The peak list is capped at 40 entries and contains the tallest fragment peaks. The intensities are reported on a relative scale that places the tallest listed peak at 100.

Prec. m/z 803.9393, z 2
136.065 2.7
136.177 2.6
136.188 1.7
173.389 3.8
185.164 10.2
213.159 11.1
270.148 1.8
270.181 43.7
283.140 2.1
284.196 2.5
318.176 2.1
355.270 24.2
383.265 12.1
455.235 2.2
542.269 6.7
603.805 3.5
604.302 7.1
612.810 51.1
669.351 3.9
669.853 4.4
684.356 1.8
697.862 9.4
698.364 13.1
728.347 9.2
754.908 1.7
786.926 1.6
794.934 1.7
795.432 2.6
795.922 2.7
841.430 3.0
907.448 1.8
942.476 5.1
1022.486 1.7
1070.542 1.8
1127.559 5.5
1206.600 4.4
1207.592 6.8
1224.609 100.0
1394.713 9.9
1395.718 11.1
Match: VIGLPGQTIWSHNGK
Confidence: firm
Alternatives: none
Mods: none
Calculated mass: 1605.8627 Da
Precursor error: +0.8 ppm
Share of listed intensity explained: 94%
Observed mass: 1605.864 Da
Peak labels:
y3 +NGK: 318.176
y4 +H: 455.235
y5 +S: 542.269
y6 +W: 728.347
y7 +I: 841.430
y8 +T: 942.476
y9 +Q: 1070.542
y10 +G: 1127.559
y11 +P: 1224.609
y11²⁺: 612.810
y12²⁺ +L: 669.351
y13 +G: 1394.713
y13²⁺: 697.862
b2 +VI: 213.159
b3 +G: 270.181
b4 +L: 383.265
y11-H2O: 1206.600
y11-NH3: 1207.592
y11-H2O²⁺: 603.805
y11-NH3²⁺: 604.302
a2: 185.164
a4: 355.270
precursor-H2O²⁺: 794.934
precursor-NH3²⁺: 795.432
PGQ internal: 283.140
IGL internal: 284.196
y12²⁺ 13C: 669.853
y13²⁺ 13C: 698.364
y13 13C: 1395.718

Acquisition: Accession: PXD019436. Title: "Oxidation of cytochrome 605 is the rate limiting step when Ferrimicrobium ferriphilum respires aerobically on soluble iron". Organism(s): Ferrimicrobium acidiphilum DSM 19497. Sample conditions: run type: fraction series; strain: DSM 19497; material: cells; fraction: basic reverse phase fraction 03. Protease used: trypsin. Acquired on Orbitrap Fusion with HCD.